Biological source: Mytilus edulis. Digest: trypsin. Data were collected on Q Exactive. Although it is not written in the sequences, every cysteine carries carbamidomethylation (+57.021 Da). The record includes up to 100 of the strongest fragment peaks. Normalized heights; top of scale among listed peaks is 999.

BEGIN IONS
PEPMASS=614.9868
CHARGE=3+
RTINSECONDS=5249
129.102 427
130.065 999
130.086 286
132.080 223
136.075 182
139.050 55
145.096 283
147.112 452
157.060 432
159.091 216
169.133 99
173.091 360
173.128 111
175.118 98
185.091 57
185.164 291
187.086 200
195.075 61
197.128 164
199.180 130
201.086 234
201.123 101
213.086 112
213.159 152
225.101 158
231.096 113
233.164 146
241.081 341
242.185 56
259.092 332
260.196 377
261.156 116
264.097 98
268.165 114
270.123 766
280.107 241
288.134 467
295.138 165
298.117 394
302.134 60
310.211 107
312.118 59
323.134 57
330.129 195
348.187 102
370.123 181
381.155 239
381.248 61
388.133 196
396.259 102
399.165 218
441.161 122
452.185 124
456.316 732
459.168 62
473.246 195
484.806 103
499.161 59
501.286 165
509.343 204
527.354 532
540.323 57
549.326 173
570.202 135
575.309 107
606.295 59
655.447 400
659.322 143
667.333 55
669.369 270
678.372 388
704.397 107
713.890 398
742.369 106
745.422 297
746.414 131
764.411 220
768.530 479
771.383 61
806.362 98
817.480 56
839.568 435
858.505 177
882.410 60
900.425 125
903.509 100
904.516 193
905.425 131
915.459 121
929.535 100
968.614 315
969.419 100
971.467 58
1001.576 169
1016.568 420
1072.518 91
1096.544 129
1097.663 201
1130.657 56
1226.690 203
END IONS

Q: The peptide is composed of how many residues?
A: Residues: 16.

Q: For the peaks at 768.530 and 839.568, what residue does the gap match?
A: Between the peaks lies a gap of 71.038, matching alanine (A), for which the residue mass is 71.037.

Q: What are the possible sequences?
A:
#1 EWTAEEEEALKAPVIK - very strong, 99%

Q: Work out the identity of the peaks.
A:
  456.316 y4
  527.354 y5
  768.530 y7
  288.134 a2
  147.112 y1
  839.568 y8
  129.102 y1-H2O
  655.447 y6
  713.890 y13++
  298.117 b2-H2O
  678.372 y12++
  260.196 y2
  968.614 y9
  130.086 y1-NH3
  669.369 y12-H2O++
  764.411 y14++
  399.165 b3-H2O
  159.091 Imm-W
  1226.690 y11
  388.133 internal EEE
  330.129 internal AEE
  370.123 internal EEE-H2O
  549.326 y10++
  268.165 internal APV
  310.211 internal PVI
  484.806 y9++
  396.259 internal KAPV
  459.168 internal AEEE
  381.248 internal APVI
  302.134 internal TAE
  312.118 internal AEE-H2O
  540.323 y10-H2O++
  242.185 y2-H2O